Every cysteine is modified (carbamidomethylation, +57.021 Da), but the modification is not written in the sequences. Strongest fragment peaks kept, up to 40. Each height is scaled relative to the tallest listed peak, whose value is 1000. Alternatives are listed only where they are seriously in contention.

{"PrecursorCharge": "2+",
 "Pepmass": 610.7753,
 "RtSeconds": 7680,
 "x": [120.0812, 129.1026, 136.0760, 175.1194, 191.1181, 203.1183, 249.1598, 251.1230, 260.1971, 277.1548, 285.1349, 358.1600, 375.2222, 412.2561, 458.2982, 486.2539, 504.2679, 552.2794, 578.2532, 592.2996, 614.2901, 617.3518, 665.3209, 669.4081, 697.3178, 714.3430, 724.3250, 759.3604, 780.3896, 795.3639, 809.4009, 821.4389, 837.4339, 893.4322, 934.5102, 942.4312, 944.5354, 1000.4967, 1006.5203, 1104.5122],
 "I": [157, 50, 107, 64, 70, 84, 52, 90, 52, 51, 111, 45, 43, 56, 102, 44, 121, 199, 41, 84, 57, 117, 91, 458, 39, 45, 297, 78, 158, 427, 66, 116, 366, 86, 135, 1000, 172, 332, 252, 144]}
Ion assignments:
m/z 120.0812: immonium F
m/z 175.1194: y1
m/z 251.1230: a2
m/z 552.2794: y4
m/z 724.3250: y6
m/z 795.3639: y7
m/z 942.4312: y8
Putative peptide: FMFAGDTFER 0.99
PTMs: none; Chemical formula: C56H77N13O16S; Calculated monoisotopic mass: 1219.5332 Da; Share of listed intensity explained: 37%; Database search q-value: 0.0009; Source protein: Putative transmembrane protein (BN1205_014290, A0A125YJ25); Taxon: Toxoplasma gondii; Observed mass: 1219.536 Da
Apparently also in the isolation window: FAYGYIEDLK/2 at m/z 609.81, with y2 260.1971, y3 375.2222, y4 504.2679, y5 617.3518, y7 837.4339, y8 1000.4967

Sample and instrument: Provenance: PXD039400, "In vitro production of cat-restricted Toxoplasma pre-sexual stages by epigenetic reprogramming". Organisms in this study: Homo sapiens and Toxoplasma gondii RH. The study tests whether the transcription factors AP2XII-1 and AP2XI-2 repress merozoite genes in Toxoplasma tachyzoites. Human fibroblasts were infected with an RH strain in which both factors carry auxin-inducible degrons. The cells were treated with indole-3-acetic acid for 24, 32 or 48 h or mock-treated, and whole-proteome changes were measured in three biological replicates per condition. Sample details: strain: RH AP2XII-1 mAID / AP2XI-2 mAID; material: infected human foreskin fibroblast cells; genotype: AP2XII-1 and AP2XI-2 conditional double knockdown (auxin-inducible degron); treatment: indole-3-acetic acid (AP2 depletion); time: 48 h; medium: DMEM with 10% fetal bovine serum. Protein cleavage by trypsin. Spectrometer: Q Exactive HF.